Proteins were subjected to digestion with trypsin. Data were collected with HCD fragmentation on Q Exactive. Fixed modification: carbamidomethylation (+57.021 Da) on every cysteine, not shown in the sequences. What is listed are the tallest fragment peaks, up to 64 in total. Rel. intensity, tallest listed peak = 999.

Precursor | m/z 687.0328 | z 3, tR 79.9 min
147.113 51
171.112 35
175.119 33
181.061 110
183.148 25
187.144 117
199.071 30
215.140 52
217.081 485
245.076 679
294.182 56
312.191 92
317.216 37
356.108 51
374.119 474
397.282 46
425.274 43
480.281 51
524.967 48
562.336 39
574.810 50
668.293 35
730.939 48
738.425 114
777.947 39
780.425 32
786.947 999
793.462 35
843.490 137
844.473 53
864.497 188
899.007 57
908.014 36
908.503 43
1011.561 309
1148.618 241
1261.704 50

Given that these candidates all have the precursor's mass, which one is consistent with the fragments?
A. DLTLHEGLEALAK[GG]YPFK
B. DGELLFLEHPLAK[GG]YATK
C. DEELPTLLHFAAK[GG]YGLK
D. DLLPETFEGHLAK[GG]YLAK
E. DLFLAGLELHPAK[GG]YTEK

C, which is DEELPTLLHFAAK[GG]YGLK. Matched b and y ion counts: 2 for A, 2 for B, 15 for C, 1 for D and 1 for E.

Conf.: 99%
Explained peaks:
y1: 147.11
int(GL): 171.11
int(TL-CO): 187.14
int(TL): 215.14
a2: 217.08
b2: 245.08
int(LPT-H2O): 294.18
int(LPT): 312.19
y3: 317.22
b3-H2O: 356.11
b3: 374.12
int(LPTL): 425.27
y4: 480.28
int(PTLLH): 562.34
y9^2: 574.81
y12^2: 738.43
y13-H2O^2: 777.95
y13^2: 786.95
y6: 793.46
y14^2: 843.49
y7: 864.50
y15-H2O^2: 899.01
y15^2: 908.01
y8: 1011.56
y9: 1148.62
y10: 1261.70